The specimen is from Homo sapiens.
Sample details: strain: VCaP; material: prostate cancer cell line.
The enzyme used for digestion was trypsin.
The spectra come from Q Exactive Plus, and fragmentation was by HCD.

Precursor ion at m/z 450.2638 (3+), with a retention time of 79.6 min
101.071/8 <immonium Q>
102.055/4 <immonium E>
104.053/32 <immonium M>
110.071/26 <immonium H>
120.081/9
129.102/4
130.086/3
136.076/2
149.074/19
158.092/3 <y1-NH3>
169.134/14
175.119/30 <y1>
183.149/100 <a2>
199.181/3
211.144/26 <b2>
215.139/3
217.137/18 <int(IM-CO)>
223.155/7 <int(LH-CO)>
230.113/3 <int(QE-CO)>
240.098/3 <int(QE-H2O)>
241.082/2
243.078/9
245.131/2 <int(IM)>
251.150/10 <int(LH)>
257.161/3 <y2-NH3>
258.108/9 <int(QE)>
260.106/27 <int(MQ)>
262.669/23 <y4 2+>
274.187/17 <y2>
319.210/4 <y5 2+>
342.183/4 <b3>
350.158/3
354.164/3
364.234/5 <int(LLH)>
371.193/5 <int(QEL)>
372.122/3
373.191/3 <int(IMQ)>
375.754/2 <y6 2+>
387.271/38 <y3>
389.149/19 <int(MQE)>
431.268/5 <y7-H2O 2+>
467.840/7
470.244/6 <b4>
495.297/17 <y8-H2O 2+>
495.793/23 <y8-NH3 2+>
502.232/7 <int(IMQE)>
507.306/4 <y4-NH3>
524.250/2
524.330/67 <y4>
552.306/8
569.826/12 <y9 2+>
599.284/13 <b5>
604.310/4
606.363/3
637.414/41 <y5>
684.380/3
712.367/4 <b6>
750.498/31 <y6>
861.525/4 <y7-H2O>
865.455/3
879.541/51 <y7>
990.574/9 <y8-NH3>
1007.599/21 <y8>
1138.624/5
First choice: PIMQELLHIVR [99%]
Modified residues: none | Elemental formula: C61H105N17O15S | Calculated mass: 1347.7697 Da | Error: -0.1 ppm | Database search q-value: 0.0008 | Protein's organism: Homo sapiens | Residues whose order the peaks leave open: P1-I2